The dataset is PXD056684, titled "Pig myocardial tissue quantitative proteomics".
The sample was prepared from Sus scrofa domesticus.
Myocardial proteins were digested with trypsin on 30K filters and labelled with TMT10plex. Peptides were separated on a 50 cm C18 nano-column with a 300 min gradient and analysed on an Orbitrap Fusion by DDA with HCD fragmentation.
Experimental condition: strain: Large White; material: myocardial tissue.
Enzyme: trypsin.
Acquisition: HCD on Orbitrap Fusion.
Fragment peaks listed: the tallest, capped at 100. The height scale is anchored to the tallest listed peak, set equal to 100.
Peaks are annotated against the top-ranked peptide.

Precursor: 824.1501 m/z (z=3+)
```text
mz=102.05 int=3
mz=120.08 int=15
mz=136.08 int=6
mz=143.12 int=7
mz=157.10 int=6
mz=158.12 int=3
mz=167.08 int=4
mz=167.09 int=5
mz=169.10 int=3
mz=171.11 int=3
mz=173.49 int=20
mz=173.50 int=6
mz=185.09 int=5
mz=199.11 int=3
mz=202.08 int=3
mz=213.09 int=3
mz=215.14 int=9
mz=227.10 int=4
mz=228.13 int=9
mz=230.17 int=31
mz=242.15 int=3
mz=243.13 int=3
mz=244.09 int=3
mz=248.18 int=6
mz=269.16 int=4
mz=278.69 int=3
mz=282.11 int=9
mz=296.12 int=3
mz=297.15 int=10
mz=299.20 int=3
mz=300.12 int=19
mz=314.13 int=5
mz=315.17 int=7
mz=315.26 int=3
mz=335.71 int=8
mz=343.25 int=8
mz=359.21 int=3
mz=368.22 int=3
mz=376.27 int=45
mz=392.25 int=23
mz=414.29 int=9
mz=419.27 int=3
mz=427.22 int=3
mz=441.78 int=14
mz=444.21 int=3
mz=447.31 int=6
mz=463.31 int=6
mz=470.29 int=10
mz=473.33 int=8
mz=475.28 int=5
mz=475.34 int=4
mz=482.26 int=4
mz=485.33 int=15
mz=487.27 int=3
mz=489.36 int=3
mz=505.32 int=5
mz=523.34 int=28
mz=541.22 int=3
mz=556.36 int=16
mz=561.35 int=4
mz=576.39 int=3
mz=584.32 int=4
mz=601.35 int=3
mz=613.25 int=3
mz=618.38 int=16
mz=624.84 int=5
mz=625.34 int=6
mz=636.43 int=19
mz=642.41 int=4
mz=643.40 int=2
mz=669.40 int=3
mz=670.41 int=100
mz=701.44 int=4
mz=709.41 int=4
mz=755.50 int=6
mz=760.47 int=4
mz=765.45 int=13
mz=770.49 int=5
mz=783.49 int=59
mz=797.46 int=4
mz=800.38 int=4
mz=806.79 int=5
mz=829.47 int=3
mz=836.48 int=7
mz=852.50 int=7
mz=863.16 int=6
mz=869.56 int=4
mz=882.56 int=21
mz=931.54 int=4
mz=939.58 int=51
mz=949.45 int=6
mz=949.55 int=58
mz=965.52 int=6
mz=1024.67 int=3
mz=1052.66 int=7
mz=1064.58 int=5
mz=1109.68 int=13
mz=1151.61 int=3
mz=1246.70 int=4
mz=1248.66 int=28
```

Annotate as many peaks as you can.
670.41: b5
783.49: b6
949.55: y6
939.58: b8
376.27: y1
230.17: whole tag
523.34: y2
1248.66: y9
882.56: b7
636.43: y3
300.12: int PSD
556.36: b4
485.33: b3
120.08: imm. F
1109.68: b10
215.14: int EL-CO
414.29: b2
228.13: int NL
282.11: int PSD-H2O
343.25: b1
143.12: int GI-CO
1052.66: b9
852.50: y5
755.50: a6
157.10: int VG
625.34: y9++ iso1
475.28: y6++
624.84: y9++
314.13: int PSE
1064.58: y7
185.09: int PS
167.08: int PS-H2O
931.54: y6-H2O
642.41: a5
171.11: int GI
243.13: int EL
427.22: int PSEL
1151.61: y8
296.12: int PSE-H2O
213.09: int DP
102.05: imm. E
315.26: a1
1024.67: a9
613.25: int PSDPSE

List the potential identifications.
(+229.16)-IAAANLVGIGLPSDPSELFK(+229.16)
Reliability: firm, 99%

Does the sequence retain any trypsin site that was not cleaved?
Count: 0.

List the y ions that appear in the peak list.
y1, y2, y3, y5, y6, y7, y8 and y9.

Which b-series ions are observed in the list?
b1, b2, b3, b4, b5, b6, b7, b8, b9 and b10.